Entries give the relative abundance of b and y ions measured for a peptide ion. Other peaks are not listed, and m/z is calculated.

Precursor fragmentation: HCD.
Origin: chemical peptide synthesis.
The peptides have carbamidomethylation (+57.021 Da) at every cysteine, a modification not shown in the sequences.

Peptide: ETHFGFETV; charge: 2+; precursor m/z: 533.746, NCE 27
[110.071,40] immonium H
[118.086,609] y1
[219.134,999] y2
[231.098,90] b2
[348.177,30] y3
[360.161,30] b6^2
[368.156,150] b3
[424.682,80] b7^2
[469.224,30] y8^2
[475.206,150] b8^2
[515.225,160] b4
[572.246,110] b5
[719.315,350] b6
[836.394,10] y7
[848.357,899] b7
[949.405,380] b8

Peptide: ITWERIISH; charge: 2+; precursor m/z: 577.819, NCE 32
[156.077,999] y1
[215.139,150] b2
[243.109,500] y2
[356.193,60] y3
[400.227,10] b6^2
[469.277,20] y4
[470.754,290] y7^2
[521.277,500] y8^2
[625.378,120] y5
[686.362,160] b5
[754.421,200] y6
[799.446,220] b6
[912.530,380] b7
[940.500,709] y7
[999.562,480] b8
[1041.548,440] y8

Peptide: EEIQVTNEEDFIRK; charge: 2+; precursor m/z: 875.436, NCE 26
[259.092,461] b2
[303.214,154] y2
[372.177,154] b3
[500.235,307] b4
[563.366,230] y4
[599.304,230] b5
[678.393,77] y5
[689.852,384] y11^2
[746.394,461] y12^2
[807.436,154] y6
[810.915,77] y13^2
[936.479,154] y7
[1050.521,307] y8
[1151.569,999] y9
[1250.638,538] y10
[1378.696,230] y11

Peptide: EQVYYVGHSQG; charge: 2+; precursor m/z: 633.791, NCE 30
[204.098,21] y2
[258.108,999] b2
[291.130,114] y3
[357.177,270] b3
[374.175,31] y7^2
[428.189,260] y4
[455.706,31] y8^2
[485.210,739] y5
[520.240,42] b4
[584.279,656] y6
[683.304,21] b5
[747.342,791] y7
[910.405,843] y8
[1009.474,427] y9

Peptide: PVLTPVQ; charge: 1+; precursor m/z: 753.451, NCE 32
[147.076,410] y1
[197.128,779] b2
[246.145,110] y2
[310.213,450] b3
[343.198,999] y3
[411.260,440] b4
[444.245,320] y4
[508.313,60] b5
[607.381,80] b6

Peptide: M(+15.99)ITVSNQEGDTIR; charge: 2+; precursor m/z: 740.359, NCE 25
[175.119,70] y1
[261.127,619] b2
[288.203,30] y2
[362.174,330] b3
[389.251,100] y3
[461.243,100] b4
[504.278,30] y4
[510.241,20] y9^2
[548.275,60] b5
[559.775,10] y10^2
[561.299,180] y5
[610.299,80] y11^2
[662.318,20] b6
[690.342,180] y6
[790.376,30] b7
[818.400,120] y7
[919.419,20] b8
[932.443,240] y8
[1019.475,999] y9
[1091.467,10] b10
[1118.544,410] y10
[1219.591,829] y11
[1332.675,30] y12

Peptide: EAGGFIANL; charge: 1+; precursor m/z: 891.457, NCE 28
[201.087,23] b2
[246.145,221] y2
[315.130,151] b4
[317.182,116] y3
[430.266,197] y4
[462.198,999] b5
[575.282,697] b6
[577.334,46] y5
[646.320,372] b7
[691.377,46] y7
[760.362,151] b8

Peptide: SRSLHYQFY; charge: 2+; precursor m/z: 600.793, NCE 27
[182.081,90] y1
[244.140,10] b2
[291.161,90] b5^2
[329.150,170] y2
[372.693,130] b6^2
[436.722,999] b7^2
[444.257,60] b4
[457.208,30] y3
[510.257,370] b8^2
[581.315,370] b5
[620.271,20] y4
[744.379,280] b6
[757.330,30] y5
[872.437,230] b7
[1019.506,20] b8

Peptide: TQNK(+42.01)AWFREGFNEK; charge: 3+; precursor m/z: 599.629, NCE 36
[147.113,689] y1
[230.114,839] b2
[276.155,320] y2
[344.156,50] b3
[390.198,270] y3
[440.220,90] y7^2
[513.754,430] y8^2
[514.262,190] b4
[537.267,40] y4
[594.288,190] y5
[606.793,759] y9^2
[642.312,999] y10^2
[723.331,170] y6
[727.365,559] y11^2
[784.386,889] y12^2
[848.416,90] y13^2
[879.432,270] y7
[1026.500,519] y8
[1212.580,649] y9
[1283.617,709] y10

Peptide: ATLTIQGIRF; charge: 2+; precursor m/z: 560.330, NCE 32
[173.092,210] b2
[322.187,130] y2
[387.224,130] b4
[492.293,460] y4
[620.352,769] y5
[733.436,639] y6
[834.483,999] y7
[947.567,350] y8

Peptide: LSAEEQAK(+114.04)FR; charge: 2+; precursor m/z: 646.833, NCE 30
[175.119,170] y1
[201.123,260] b2
[272.160,70] b3
[322.187,370] y2
[382.214,20] y5^2
[401.203,120] b4
[446.735,60] y6^2
[511.257,90] y7^2
[530.246,60] b5
[546.775,250] y8^2
[564.325,470] y3
[590.291,290] y9^2
[635.362,779] y4
[658.304,40] b6
[729.341,40] b7
[763.421,819] y5
[892.464,999] y6
[971.479,30] b8
[1021.506,559] y7
[1092.543,539] y8
[1118.548,20] b9
[1179.575,340] y9

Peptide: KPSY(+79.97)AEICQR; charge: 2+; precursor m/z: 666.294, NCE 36
[175.119,150] y1
[226.155,539] b2
[303.178,80] y2
[463.208,270] y3
[553.720,40] y8^2
[576.292,290] y4
[602.247,999] y9^2
[705.335,230] y5
[756.296,40] b6
[776.372,320] y6
[869.380,40] b7
[1019.402,380] y7
[1029.411,70] b8
[1106.434,669] y8
[1203.486,589] y9